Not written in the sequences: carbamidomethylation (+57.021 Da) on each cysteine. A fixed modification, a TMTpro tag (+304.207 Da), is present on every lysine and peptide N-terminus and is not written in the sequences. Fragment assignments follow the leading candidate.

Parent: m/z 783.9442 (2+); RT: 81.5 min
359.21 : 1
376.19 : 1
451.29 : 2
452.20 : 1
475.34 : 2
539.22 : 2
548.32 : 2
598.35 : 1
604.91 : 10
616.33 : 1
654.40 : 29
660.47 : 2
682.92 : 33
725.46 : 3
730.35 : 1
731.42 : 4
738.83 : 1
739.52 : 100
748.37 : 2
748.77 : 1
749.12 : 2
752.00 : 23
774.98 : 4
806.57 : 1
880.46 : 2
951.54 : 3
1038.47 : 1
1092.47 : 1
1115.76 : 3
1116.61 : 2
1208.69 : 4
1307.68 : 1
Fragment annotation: 774.98: parent-H2O++, 1208.69: b10, 951.54: b7, 880.46: b6, 475.34: b2, 359.21: y4
ID: AVGQGYASGLVGIA
Probability: 90%
Formula: C64[13C]7H116N16[15N]2O21
Matched intensity: 7%
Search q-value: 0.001
Cleavage: one end was not made by the enzyme
Stretches of unproven order: A1-V2, G3-Y6, S8-L10, V11-A14

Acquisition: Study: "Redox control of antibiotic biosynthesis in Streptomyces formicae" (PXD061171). The sample analysed here came from Streptomyces formicae. Experimental condition: material: whole-cell biomass; medium: SFM agar; time: 5 days growth. Digested with trypsin. The peptide ions were fragmented by CID; the mass spectrometer was Orbitrap Eclipse. Low-resolution MS/MS; allow 0.5 m/z on fragment masses.